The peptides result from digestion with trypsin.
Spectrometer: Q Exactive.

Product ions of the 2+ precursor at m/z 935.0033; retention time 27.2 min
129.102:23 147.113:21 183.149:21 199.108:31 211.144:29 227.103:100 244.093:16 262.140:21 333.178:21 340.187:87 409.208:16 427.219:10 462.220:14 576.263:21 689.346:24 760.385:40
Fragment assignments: 129.10 [y1-H2O] | 147.11 [y1] | 183.15 [a2] | 199.11 [internal-PE-CO] | 211.14 [b2] | 227.10 [internal-PE] | 244.09 [internal-NE] | 262.14 [y2] | 333.18 [y3] | 340.19 [b3] | 427.22 [internal-PELS] | 462.22 [y4] | 576.26 [y5] | 689.35 [y6] | 760.39 [y7]
Top hit: IPELSQQTLVALNEADK
Match confidence: 98%
Mass error: +1.6 ppm
Intensity explained: 97%
Order not shown by the fragments: I1-P2, L4-V10